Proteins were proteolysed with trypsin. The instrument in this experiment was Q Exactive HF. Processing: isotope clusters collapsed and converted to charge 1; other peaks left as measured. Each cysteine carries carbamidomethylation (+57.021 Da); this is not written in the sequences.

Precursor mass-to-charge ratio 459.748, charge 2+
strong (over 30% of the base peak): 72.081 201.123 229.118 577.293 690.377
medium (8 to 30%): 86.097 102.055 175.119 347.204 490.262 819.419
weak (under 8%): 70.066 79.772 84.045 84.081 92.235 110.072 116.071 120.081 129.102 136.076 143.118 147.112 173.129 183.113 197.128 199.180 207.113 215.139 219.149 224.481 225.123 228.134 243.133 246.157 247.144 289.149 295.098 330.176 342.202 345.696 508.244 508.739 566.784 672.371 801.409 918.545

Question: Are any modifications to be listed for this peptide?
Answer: Yes. Reportable: methylation on E5.

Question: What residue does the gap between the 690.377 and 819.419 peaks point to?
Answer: The two peaks differ by 129.042; this matches glutamate (E), residue mass 129.043.

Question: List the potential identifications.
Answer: VELSE[Methyl]TAR (prob. 0.90)

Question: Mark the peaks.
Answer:
- 175.119: y1
- 246.157: y2
- 347.204: y3
- 490.262: y4
- 577.293: y5
- 289.149: y5 2+
- 690.377: y6
- 345.696: y6 2+
- 819.419: y7
- 229.118: b2
- 342.202: b3
- 330.176: y3-NH3
- 672.371: y6-H2O
- 801.409: y7-H2O
- 201.123: a2
- 215.139: int. EL-CO
- 225.123: int. EL-H2O
- 243.133: int. EL
- 72.081: immonium V
- 84.045: immonium E-H2O
- 86.097: immonium L/I
- 102.055: immonium E

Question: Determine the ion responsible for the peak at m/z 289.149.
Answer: The identity of the m/z 289.149 peak is y5 2+: the last 5 residues (SETAR), charge 2+.

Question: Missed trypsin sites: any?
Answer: No missed cleavages.

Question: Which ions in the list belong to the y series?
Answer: y1, y2, y3, y4, y5, y6 and y7.

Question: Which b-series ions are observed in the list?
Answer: b2 and b3.